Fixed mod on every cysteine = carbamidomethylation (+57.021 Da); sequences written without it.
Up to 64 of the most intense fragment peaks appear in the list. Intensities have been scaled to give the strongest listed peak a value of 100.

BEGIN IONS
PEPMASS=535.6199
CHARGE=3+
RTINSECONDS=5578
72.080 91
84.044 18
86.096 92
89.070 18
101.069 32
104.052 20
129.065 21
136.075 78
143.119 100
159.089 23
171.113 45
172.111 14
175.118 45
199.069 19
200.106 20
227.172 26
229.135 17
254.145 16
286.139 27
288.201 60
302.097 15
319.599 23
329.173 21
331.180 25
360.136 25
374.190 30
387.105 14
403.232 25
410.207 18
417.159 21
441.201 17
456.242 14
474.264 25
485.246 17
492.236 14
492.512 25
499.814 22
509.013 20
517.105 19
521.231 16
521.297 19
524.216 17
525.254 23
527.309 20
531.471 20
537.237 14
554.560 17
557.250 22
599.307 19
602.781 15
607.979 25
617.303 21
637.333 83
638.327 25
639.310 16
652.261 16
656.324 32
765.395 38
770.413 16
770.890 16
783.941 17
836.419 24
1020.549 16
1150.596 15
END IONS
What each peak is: y1 at 175.118, y2 at 288.201, y3 at 403.232, y4 at 474.264, y5 at 637.333, y6 at 765.395, y7 at 836.419, y9 at 1020.549, b2 at 171.113, b3 at 286.139, b5 at 456.242, b7 at 656.324, y6-H2O^2 at 374.190, y7-NH3^2 at 410.207, a2 at 143.119, immonium V at 72.080, immonium E-H2O at 84.044, immonium L/I at 86.096, immonium Y at 136.075
Best candidate: AVDGLEALAQYADIR (0.99)
PTMs: none
Theoretical neutral mass: 1603.8206 Da
Share of listed intensity explained: 50%
Species: Haloferax mediterranei
Observed mass: 1603.838 Da

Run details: This one is from Haloferax mediterranei ATCC 33500. Sample conditions: strain: R-4 (ATCC 33500); material: membrane fraction (detergent micelles); genotype: wild type; treatment: anaerobic with 50 mM nitrate (denitrifying); time: 6 days anaerobic incubation; medium: 20% salt water with 0.5% yeast extract; extract: Triton X-100 solubilised membrane proteins; method: reversed-phase peptide LC, positive ESI QTOF, Auto MS/MS. Digested with trypsin. The fragmentation method was CID.